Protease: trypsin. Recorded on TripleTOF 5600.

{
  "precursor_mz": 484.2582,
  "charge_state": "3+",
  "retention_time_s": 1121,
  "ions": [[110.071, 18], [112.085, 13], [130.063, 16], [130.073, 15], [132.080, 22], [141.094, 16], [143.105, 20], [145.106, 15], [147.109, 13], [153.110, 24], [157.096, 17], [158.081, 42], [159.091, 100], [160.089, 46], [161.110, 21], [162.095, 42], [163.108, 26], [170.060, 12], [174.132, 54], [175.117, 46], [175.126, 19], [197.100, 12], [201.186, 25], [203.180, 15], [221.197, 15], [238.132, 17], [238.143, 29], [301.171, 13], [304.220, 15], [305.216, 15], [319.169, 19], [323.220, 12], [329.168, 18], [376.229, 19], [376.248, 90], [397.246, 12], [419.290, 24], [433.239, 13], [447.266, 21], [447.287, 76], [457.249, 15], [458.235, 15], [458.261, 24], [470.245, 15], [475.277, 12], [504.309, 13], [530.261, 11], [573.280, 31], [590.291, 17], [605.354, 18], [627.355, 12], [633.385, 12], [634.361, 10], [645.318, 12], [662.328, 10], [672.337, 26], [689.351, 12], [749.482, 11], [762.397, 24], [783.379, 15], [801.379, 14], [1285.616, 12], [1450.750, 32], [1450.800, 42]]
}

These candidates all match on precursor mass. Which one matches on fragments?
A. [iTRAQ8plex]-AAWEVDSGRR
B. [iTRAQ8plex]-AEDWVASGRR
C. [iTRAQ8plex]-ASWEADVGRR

Choice A ([iTRAQ8plex]-AAWEVDSGRR). Compare the matched b and y ions: 7 for A, 4 for B and 2 for C.

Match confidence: 0.99
Peak annotations: 112.09 -> Imm-R-NH3, 159.09 -> Imm-W, 175.12 -> y1, 238.14 -> y4 2+, 376.25 -> b1, 419.29 -> a2, 447.29 -> b2, 475.28 -> y4, 573.28 -> y5-NH3, 590.29 -> y5, 672.34 -> y6-NH3, 762.40 -> b4, 801.38 -> y7-NH3